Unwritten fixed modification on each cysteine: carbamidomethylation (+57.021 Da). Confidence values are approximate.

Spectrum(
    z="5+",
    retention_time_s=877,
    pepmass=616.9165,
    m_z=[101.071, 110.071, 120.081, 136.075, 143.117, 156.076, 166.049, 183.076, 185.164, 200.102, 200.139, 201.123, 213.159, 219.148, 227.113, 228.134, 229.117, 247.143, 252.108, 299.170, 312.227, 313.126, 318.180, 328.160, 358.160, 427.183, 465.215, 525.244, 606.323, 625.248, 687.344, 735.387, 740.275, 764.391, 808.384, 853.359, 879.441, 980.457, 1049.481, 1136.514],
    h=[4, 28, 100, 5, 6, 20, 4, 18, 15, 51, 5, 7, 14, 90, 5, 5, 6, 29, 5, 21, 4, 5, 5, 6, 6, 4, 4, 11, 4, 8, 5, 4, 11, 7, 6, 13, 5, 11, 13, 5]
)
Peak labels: y1 = 156.076; y2 = 227.113; y3 = 328.160; y4 = 465.215; y5 = 625.248; y5 2+ = 313.126; y6 = 740.275; y7 = 853.359; y7 2+ = 427.183; y9 = 1049.481; y9 2+ = 525.244; y10 = 1136.514; y18 2+ = 980.457; y22 3+ = 808.384; b2 = 247.143; b3 = 318.180; a2 = 219.148; internal VI-CO = 185.164; internal AQ = 200.102; internal QV-CO = 200.139; internal LD-CO = 201.123; internal VI = 213.159; internal QV = 228.134; internal LD = 229.117; internal NH = 252.108; internal VAQ = 299.170; internal VIV = 312.227; Q immonium = 101.071; H immonium = 110.071; F immonium = 120.081; Y immonium = 136.075
ID: FVAQVIVLNHPGQIHAGYSPVLDCHTAH
Probability correct: 90%
Elemental formula: C139H210N40O38S
Calculated mass: 3079.5450 Da
Precursor error: +0.3 ppm
Cleavages seen: 13 of 27
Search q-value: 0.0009
Order taken from the database: F1-V2, Q4-I6, V7-H10, P11-Y18, P20-V21

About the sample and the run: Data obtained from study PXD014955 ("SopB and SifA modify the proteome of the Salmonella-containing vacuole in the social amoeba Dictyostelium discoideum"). Organisms in this study: Dictyostelium discoideum and Salmonella enterica subsp. enterica serovar Typhimurium str. 14028S. Sample conditions: fraction: gel slice 6. Protease for the digest: trypsin. For these measurements the instrument was Q Exactive and fragmentation was done by HCD.